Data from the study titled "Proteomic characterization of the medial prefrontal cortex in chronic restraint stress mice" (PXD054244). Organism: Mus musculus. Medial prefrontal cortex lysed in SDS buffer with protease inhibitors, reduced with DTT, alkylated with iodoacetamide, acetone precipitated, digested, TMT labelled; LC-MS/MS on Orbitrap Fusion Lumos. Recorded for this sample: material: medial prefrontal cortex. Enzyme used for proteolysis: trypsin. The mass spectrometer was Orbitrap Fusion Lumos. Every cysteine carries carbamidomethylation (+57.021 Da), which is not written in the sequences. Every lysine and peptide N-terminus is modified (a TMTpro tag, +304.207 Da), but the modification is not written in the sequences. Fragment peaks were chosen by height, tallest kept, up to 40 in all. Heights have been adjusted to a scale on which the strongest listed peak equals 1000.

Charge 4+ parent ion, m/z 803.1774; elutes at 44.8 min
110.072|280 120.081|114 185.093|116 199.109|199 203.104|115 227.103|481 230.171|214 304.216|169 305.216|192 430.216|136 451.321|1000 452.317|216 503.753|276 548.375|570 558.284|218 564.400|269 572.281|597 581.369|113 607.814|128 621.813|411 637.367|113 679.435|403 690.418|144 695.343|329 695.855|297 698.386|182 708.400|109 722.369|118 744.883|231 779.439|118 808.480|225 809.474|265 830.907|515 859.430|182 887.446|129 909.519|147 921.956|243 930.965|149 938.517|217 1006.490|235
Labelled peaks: y1+ 451.321, y2+ 564.400, y3+ 679.435, y4+ 808.480, y5+ 909.519, b4+ 722.369, b5+ 859.430, b5++ 430.216, b6+ 1006.490, b6++ 503.753, b7++ 572.281, b8++ 621.813, b9++ 695.343, b10++ 744.883, b12++ 830.907, b13++ 887.446, b14++ 930.965, b14-H2O++ 921.956, int. SP 185.093, int. PE-CO 199.109, int. TT 203.104, int. PE 227.103, immonium H 110.072, immonium F 120.081, whole tag 305.216
Suggested sequence: DTSNHFHVFVGDLSPEITTEDIK, probability 0.99
Modified residues: only the fixed ones
Molecular formula: C131[13C]14H223N31[15N]4O46
Theoretical neutral mass: 3208.6538 Da
Mass error: +8.3 ppm
Matched intensity: 70%
Backbone bonds with an ion: 15 of 22
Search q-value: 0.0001
Neutral mass: 3208.680 Da